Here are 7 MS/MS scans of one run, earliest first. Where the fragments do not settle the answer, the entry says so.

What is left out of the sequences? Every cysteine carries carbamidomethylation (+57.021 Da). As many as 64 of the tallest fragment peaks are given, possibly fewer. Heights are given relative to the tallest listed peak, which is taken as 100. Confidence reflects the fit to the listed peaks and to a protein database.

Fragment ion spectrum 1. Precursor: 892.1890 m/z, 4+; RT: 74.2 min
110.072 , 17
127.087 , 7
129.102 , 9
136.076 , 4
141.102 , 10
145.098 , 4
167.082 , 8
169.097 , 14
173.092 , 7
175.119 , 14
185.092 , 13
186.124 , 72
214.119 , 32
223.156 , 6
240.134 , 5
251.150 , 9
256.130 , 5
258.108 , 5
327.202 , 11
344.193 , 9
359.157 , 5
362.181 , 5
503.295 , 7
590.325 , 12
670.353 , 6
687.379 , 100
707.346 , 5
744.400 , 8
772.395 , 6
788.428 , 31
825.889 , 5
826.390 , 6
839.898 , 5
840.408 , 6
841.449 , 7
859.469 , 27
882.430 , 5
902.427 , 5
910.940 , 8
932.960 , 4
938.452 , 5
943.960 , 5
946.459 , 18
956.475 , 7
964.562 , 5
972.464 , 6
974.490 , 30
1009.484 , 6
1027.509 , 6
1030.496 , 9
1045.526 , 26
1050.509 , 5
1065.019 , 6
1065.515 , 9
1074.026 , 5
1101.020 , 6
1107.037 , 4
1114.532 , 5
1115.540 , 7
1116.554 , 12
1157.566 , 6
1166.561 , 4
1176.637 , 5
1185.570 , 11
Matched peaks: 110.072 is immonium H | 141.102 is internal PA-CO | 145.098 is internal TA-CO | 167.082 is internal PS-H2O | 169.097 is internal PA | 173.092 is internal TA | 175.119 is y1 | 185.092 is internal PS | 223.156 is internal HL-CO | 240.134 is internal APA | 251.150 is internal HL | 256.130 is internal PAS | 258.108 is internal AAD | 344.193 is y7^2 | 359.157 is internal TAAD | 503.295 is y5 | 590.325 is y6 | 670.353 is y7-NH3 | 687.379 is y7 | 788.428 is y8 | 825.889 is b16^2 | 826.390 is b16^2 iso1 | 841.449 is y9-H2O | 859.469 is y9 | 882.430 is b17^2 | 902.427 is b18-NH3^2 | 910.940 is b18^2 | 946.459 is b19^2 | 956.475 is y10-H2O | 974.490 is y10 | 1027.509 is y11-H2O | 1030.496 is b21^2 | 1045.526 is y11 | 1065.019 is b22-H2O^2 | 1065.515 is b22-NH3^2 | 1074.026 is b22^2 | 1114.532 is b10 | 1115.540 is b23-H2O^2 | 1166.561 is b24-NH3^2 | 1185.570 is b11
Likeliest peptide: (carb)-NVLSDSRPAMAPGSSHLGAPASTTTAADATPSGSLAR
Chance of being right: 90%
Next best: none found
Calculated mass: 3564.7227 Da
Precursor error: +1.2 ppm
Backbone bonds with an ion: 16 of 36

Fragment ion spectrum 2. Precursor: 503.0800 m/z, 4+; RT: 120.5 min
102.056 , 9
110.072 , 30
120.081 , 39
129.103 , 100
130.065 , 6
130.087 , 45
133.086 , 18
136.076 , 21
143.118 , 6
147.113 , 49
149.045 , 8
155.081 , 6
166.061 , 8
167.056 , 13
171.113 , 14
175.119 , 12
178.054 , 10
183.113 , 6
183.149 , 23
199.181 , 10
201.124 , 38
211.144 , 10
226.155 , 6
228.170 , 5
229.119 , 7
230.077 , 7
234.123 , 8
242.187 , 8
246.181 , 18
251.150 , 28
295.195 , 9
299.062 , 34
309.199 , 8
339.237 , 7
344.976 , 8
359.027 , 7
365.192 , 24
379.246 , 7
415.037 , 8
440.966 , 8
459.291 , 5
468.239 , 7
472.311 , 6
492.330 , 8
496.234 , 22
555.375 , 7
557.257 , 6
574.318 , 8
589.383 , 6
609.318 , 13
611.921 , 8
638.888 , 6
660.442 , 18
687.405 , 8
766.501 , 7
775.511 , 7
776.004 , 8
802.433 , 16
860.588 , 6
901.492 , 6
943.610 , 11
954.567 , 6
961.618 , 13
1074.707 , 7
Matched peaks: 110.072 is immonium H | 129.103 is y1-H2O | 130.087 is y1-NH3 | 147.113 is y1 | 171.113 is a2 | 228.170 is y2-H2O | 246.181 is y2 | 339.237 is internal PLK | 379.246 is internal KIH | 492.330 is internal LKIH | 555.375 is y10^2 | 589.383 is internal PLKIH | 611.921 is y11^2 | 660.442 is y12^2 | 766.501 is b14-H2O^2
Likeliest peptide: TPLKIHPLVRLPLATIVK
Chance of being right: 90%
Next best: none found
Calculated mass: 2008.2925 Da
Precursor error: -0.8 ppm
Backbone bonds with an ion: 5 of 17

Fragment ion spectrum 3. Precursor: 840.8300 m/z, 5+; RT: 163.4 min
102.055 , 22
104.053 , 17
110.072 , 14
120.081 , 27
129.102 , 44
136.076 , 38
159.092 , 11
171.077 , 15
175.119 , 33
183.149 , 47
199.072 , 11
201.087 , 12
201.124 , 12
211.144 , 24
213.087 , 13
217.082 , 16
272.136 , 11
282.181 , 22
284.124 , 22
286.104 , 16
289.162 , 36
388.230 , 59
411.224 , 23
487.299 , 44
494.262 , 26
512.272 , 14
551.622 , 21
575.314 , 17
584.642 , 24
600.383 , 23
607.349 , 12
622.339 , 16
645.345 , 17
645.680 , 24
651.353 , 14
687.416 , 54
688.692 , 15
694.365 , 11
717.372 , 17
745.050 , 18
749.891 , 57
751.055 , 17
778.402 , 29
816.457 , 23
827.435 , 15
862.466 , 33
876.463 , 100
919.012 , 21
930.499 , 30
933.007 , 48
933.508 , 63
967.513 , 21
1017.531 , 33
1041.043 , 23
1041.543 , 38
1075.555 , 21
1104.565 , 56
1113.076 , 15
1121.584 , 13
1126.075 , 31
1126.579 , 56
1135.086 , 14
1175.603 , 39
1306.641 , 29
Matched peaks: 102.055 is immonium E | 104.053 is immonium M | 110.072 is immonium H | 120.081 is immonium F | 175.119 is y1 | 183.149 is internal PI-CO | 199.072 is internal SE-H2O | 201.087 is internal AE | 201.124 is internal IS | 211.144 is internal PI | 217.082 is internal SE | 272.136 is y2-NH3 | 282.181 is internal PIA | 289.162 is y2 | 388.230 is y3 | 411.224 is internal PIAE | 487.299 is y4 | 512.272 is internal PIAET | 551.622 is b14^3 | 584.642 is b15^3 | 600.383 is y5 | 622.339 is b16^3 | 651.353 is b17^3 | 687.416 is y6 | 694.365 is b18^3 | 749.891 is b12^2 | 778.402 is b13^2 | 816.457 is y7 | 876.463 is b15^2 | 930.499 is y8 | 933.007 is b16^2 | 933.508 is b16^2 iso1 | 1017.531 is y9 | 1041.043 is b18^2 | 1041.543 is b18^2 iso1 | 1075.555 is b19-H2O^2 | 1104.565 is y10 | 1126.075 is b20-H2O^2 | 1126.579 is b20-NH3^2 | 1135.086 is b20^2 | 1175.603 is y11 | 1306.641 is y12
Likeliest peptide: KRVETSEHFRIDGPVISESTPIAETIMASSNESLVVNR via the M+1 peak
Chance of being right: 90%
Next best: none found
Calculated mass: 4198.1328 Da
Backbone bonds with an ion: 20 of 37

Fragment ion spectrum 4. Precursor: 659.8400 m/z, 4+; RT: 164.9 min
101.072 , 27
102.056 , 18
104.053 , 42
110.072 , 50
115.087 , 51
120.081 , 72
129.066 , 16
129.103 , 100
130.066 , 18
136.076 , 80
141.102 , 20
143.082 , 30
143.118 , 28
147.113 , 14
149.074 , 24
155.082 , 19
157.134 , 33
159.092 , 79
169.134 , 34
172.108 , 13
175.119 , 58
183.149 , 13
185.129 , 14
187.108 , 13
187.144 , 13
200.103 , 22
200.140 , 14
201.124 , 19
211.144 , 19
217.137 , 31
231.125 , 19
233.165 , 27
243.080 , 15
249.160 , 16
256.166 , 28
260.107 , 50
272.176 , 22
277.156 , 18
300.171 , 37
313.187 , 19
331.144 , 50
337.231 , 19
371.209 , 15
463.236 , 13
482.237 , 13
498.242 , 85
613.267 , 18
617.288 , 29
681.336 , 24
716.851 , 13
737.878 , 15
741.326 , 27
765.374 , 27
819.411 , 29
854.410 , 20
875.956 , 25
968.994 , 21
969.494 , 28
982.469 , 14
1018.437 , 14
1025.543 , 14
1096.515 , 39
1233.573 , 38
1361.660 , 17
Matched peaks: 101.072 is immonium Q | 102.056 is immonium E | 104.053 is immonium M | 110.072 is immonium H | 115.087 is a2 | 136.076 is immonium Y | 143.082 is b2 | 157.134 is internal AI-CO | 159.092 is immonium W | 175.119 is y1 | 185.129 is internal AI | 249.160 is internal LY-CO | 256.166 is b3 | 272.176 is internal LW-CO | 277.156 is internal LY | 300.171 is internal LW | 371.209 is internal ALW | 463.236 is internal WLY | 498.242 is y4 | 613.267 is y5 | 617.288 is y10^2 | 681.336 is y11^2 | 737.878 is y12^2 | 741.326 is y6 | 819.411 is y13^2 | 854.410 is y7 | 875.956 is y14^2 | 968.994 is y15^2 | 969.494 is y15^2 iso1 | 982.469 is y8 | 1025.543 is y16^2 | 1096.515 is y9 | 1233.573 is y10 | 1361.660 is y11
Likeliest peptide: AAIMQ(deam)ALWLYIKHNQLQDGHER
Chance of being right: 90%
Next best: AAIMQALWLYIKHNQLQDGHER via the M+1 peak (prob. 5%)
Calculated mass: 2635.3329 Da
Precursor error: -0.8 ppm
Backbone bonds with an ion: 16 of 21

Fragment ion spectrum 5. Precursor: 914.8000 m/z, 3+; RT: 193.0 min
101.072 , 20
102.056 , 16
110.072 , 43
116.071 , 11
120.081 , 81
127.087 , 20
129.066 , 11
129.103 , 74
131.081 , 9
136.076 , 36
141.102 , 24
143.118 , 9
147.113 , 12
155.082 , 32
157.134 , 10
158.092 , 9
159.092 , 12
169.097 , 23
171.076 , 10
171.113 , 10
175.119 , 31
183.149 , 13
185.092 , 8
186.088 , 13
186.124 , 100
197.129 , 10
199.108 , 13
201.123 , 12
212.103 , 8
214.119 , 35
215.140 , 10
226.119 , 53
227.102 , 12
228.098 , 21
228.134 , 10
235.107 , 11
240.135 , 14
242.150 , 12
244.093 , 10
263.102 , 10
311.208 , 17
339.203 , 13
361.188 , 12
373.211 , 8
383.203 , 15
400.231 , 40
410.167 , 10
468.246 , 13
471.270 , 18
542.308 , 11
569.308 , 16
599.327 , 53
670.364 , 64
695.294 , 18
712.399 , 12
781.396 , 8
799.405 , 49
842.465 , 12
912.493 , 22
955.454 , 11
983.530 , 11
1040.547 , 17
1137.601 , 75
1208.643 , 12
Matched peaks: 101.072 is immonium Q | 102.056 is immonium E | 120.081 is immonium F | 127.087 is internal PG-CO | 129.066 is internal GA | 141.102 is internal AP-CO | 155.082 is internal PG | 158.092 is y1-NH3 | 169.097 is internal AP | 175.119 is y1 | 186.088 is internal QG | 186.124 is a2 | 214.119 is b2 | 226.119 is internal APG | 235.107 is internal FD-CO | 240.135 is internal AAP | 242.150 is internal LQ | 263.102 is internal FD | 339.203 is internal PGAL | 361.188 is b3 | 383.203 is y4-NH3 | 400.231 is y4 | 468.246 is internal PGALE | 471.270 is y5 | 542.308 is y6 | 569.308 is y13^2 | 599.327 is y7 | 670.364 is y8 | 781.396 is y9-H2O | 799.405 is y9 | 912.493 is y10 | 983.530 is y11 | 1040.547 is y12 | 1137.601 is y13 | 1208.643 is y14
Likeliest peptide: NVFDFLN(deam)EKLQGQAPGALEAGAAPAGR
Chance of being right: 40%
Next best: NVFDFLNEKLQ(deam)GQAPGALEAGAAPAGR (prob. 30%); NVFDFLNEKLQGQ(deam)APGALEAGAAPAGR (prob. 25%)

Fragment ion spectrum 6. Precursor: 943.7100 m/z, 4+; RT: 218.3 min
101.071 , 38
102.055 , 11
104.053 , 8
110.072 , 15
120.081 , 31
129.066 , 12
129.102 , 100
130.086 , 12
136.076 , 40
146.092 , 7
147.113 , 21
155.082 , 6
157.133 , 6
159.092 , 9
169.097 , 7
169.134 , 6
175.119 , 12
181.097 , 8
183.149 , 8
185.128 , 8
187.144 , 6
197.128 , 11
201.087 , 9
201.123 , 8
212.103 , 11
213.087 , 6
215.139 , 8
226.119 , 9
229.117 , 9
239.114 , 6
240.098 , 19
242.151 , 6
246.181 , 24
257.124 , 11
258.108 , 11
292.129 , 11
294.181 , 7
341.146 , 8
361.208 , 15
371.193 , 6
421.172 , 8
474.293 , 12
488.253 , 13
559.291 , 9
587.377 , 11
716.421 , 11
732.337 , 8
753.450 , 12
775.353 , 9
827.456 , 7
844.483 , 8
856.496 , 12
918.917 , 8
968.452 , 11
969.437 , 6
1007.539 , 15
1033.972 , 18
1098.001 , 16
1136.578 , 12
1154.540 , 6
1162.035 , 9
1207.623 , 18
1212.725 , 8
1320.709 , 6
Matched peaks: 101.071 is immonium Q | 102.055 is immonium E | 104.053 is immonium M | 129.102 is y1-H2O | 130.086 is y1-NH3 | 136.076 is immonium Y | 147.113 is y1 | 246.181 is y2 | 361.208 is y3 | 371.193 is internal QEL | 421.172 is internal EYQ | 474.293 is y4 | 488.253 is b4 | 559.291 is b5 | 587.377 is y5 | 716.421 is y6 | 732.337 is b18^3 | 827.456 is y7-NH3 | 844.483 is y7 | 918.917 is b15^2 | 968.452 is b16^2 | 1007.539 is y8 | 1033.972 is b17^2 | 1098.001 is b18^2 | 1136.578 is y9 | 1162.035 is b19^2 | 1207.623 is y10 | 1320.709 is y11
Likeliest peptide: KMLDAKEQEMTEMRDVMQQQLAEYQELLDVK via the M+1 peak
Chance of being right: 90%
Next best: none found
Calculated mass: 3769.8035 Da
Backbone bonds with an ion: 18 of 30

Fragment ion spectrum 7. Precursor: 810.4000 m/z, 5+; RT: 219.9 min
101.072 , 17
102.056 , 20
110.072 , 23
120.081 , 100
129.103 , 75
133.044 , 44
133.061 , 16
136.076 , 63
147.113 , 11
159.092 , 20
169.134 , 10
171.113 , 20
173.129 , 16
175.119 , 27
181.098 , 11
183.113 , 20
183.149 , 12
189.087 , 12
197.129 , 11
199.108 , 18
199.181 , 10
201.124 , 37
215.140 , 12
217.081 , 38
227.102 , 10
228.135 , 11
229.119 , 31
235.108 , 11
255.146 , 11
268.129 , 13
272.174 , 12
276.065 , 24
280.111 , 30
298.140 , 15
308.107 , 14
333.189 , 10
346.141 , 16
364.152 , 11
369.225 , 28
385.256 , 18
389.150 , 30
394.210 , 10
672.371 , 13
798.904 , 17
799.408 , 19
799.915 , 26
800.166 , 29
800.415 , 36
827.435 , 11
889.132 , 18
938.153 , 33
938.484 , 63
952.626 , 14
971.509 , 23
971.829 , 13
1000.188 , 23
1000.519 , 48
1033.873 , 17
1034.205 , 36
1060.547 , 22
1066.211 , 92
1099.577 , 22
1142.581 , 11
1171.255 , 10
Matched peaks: 102.056 is immonium E | 120.081 is immonium F | 133.044 is immonium C(cam) | 136.076 is immonium Y | 175.119 is y1 | 201.124 is a2 | 229.119 is b2 | 255.146 is y2-NH3 | 272.174 is y2 | 346.141 is internal FSE-H2O | 364.152 is internal FSE | 385.256 is y3 | 389.150 is b3 | 672.371 is y6 | 798.904 is y13^2 | 799.408 is y13^2 iso1 | 799.915 is y13^2 iso2 | 800.415 is y13^2 iso3 | 827.435 is y20^3 | 938.484 is y23^3 | 971.509 is y24^3 | 1000.519 is y25^3 | 1034.205 is y26^3 | 1099.577 is y28^3 | 1142.581 is y29^3
Likeliest peptide: IDCFSEVPTSVFGEKLREQ(deam)VEERLSFYETGEIPR
Chance of being right: 45%
Next best: IDCFSEVPTSVFGEKLREQVEERLSFYETGEIPR via the M+1 peak (prob. 45%)

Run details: The sample derives from Homo sapiens. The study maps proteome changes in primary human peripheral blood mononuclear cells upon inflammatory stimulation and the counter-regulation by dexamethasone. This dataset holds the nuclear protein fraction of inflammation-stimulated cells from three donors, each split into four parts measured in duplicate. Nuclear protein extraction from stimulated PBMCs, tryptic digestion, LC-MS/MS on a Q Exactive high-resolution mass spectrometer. Conditions of this sample: material: peripheral blood mononuclear cells; treatment: inflammatory stimulation; extract: nuclear proteins; method: Q Exactive LC-MS/MS. The protease here was trypsin. Fragmentation method: HCD.